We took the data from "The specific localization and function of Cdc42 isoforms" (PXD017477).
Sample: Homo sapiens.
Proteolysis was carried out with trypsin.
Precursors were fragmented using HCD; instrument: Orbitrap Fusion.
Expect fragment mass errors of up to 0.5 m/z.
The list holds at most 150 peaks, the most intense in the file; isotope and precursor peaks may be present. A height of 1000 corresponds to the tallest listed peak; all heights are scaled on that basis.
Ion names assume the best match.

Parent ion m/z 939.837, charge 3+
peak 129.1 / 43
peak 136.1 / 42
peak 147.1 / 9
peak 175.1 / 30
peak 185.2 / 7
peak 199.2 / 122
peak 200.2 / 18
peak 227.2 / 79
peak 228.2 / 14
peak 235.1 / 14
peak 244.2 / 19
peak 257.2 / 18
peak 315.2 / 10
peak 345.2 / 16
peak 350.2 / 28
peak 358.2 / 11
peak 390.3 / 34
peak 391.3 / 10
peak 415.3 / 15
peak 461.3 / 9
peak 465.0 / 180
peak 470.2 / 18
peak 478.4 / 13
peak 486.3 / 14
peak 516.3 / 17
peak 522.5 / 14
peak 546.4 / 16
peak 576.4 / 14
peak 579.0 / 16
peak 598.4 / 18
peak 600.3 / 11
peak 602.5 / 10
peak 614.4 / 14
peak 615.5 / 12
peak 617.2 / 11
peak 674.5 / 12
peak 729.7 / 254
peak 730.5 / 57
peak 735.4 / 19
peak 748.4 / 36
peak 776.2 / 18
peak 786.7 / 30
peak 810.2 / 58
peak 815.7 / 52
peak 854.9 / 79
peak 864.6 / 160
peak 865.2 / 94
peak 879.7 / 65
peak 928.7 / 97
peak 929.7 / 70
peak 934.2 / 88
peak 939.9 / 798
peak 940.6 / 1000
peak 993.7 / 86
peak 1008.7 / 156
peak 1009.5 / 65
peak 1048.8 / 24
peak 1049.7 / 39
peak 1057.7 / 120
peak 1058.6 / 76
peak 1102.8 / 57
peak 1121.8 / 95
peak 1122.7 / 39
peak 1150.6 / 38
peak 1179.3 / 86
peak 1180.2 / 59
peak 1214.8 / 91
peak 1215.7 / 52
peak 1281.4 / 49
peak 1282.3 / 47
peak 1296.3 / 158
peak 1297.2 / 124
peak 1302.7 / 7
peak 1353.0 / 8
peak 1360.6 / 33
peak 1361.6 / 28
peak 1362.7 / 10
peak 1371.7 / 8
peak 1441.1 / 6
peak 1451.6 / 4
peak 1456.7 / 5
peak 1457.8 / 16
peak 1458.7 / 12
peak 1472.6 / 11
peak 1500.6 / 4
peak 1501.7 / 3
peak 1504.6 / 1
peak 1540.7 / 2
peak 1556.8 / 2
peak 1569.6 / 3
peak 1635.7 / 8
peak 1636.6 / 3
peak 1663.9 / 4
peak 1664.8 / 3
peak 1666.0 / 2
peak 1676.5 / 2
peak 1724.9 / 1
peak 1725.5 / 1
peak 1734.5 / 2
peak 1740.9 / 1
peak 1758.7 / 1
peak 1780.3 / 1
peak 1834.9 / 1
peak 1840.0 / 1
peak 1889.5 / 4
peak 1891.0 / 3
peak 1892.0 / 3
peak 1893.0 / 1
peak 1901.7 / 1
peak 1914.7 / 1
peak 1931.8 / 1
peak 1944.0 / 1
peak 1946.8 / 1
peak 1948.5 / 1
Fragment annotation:
175.1 → y1
928.7 → y8
465.0 → y8++
522.5 → y9++
579.0 → y10++
1457.8 → y13
729.7 → y13++
815.7 → y15++
879.7 → y16++
993.7 → y18++
1057.7 → y19++
1121.8 → y20++
748.4 → y20+++
1179.3 → y21++
1214.8 → y22++
810.2 → y22+++
1296.3 → y23++
864.6 → y23+++
1353.0 → y24++
227.2 → b2
390.3 → b3
461.3 → b4
576.4 → b5
1360.6 → b12
1048.8 → y19-H2O++
199.2 → a2
934.2 → precursor-H2O+++
136.1 → imm Y
391.3 → b3 13C
929.7 → y8 13C
1361.6 → b12 13C
1458.7 → y13 13C
Putative peptide: LIYADKQEVQGDGPFLDGINVTIRR
How sure: 99%
Formula: C125H201N35O39 | Calculated mass: 2816.4821 Da | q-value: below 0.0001 | Measured neutral mass: 2816.489 Da | Order not shown by the fragments: E8-V9, G11-D12, G13-F15, G18-R24